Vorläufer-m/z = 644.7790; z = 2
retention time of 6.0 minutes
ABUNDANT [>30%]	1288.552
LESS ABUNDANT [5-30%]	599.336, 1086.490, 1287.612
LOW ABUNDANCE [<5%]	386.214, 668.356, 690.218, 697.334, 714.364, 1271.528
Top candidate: SDENEN(+0.98)GRPGGR - high, 90%
Modifications: deamidation on N6
Elemental formula: C48H77N19O23
Monoisotopic mass: 1287.5440 Da
Precursor mass error: -0.4 ppm
Bonds covered: 4 of 11
Protein: Translation initiation factor IF-2 (infB, Q9AC25)
Protein's organism: Caulobacter vibrioides
Precursor neutral mass: 1287.543 Da
Assigned peaks:
| m/z | ion |
|---|---|
| 386.214 | y4 |
| 599.336 | y6 |
| 690.218 | b6 |
| 697.334 | y7-NH3 |
| 714.364 | y7 |
| 1086.490 | y10 |
| 1288.552 | parent |

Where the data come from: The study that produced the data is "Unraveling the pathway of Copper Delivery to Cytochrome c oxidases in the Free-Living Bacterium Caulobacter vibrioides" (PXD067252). Species of origin: Caulobacter vibrioides NA1000. Recorded for this sample: strain: NA1000; material: whole cells. Proteolytic enzyme: trypsin. Tandem mass spectra were obtained on timsTOF Pro.